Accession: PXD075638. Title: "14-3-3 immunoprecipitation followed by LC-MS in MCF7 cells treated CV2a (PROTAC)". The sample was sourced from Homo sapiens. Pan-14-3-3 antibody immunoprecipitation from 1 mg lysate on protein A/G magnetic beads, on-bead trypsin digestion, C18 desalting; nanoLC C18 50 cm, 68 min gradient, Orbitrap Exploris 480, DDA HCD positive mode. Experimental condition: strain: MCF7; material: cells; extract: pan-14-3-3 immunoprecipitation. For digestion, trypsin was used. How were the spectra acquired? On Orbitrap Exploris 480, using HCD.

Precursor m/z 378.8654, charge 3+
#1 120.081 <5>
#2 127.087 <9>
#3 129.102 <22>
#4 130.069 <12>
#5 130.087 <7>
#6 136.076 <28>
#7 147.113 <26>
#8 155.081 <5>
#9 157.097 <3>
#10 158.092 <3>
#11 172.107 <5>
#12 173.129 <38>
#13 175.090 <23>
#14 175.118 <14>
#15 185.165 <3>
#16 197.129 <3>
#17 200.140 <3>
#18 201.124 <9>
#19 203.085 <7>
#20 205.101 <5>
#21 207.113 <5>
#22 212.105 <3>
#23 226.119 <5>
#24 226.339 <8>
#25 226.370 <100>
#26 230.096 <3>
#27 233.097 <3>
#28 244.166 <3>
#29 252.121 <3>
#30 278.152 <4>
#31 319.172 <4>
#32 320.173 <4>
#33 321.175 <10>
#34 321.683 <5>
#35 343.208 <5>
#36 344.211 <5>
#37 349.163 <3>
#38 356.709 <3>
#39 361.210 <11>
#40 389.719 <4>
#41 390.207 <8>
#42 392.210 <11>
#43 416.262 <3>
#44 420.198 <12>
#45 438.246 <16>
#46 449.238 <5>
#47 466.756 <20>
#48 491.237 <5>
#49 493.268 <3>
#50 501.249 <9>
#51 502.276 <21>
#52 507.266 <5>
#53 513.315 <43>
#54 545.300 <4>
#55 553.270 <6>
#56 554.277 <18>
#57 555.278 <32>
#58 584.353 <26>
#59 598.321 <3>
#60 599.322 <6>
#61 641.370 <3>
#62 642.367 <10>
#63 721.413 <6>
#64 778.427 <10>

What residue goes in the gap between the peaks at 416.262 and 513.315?
Gap of 97.053 observed, consistent with residue mass 97.053 for proline (P).

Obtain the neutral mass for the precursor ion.
Taking the proton mass 1.00728 off the m/z and then multiplying by 3 gives 1133.574 Da.

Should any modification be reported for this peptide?
No, none to report.

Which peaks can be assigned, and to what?
y4 = 513.32; y5 = 584.35; a2 = 175.09; y10 2+ = 502.28; y9 2+ = 466.76; y8 2+ = 438.25; y1 = 175.12; y6 2+ = 361.21; y7 = 778.43; b2 = 203.09; y6 = 721.41; internal AGP = 226.12; y7 2+ = 389.72; y3 = 416.26; internal GPGH = 349.16; y1-NH3 = 158.09

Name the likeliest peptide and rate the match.
MAGPGHAPLQR
Posterior probability: 99%

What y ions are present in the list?
y1, y3, y4, y5, y6, y7, y8, y9 and y10.

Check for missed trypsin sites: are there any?
Missed cleavages: none.

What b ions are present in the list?
b2.

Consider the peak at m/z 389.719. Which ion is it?
At m/z 389.719: y7 2+, corresponding to the last 7 residues (GHAPLQR), charge 2+.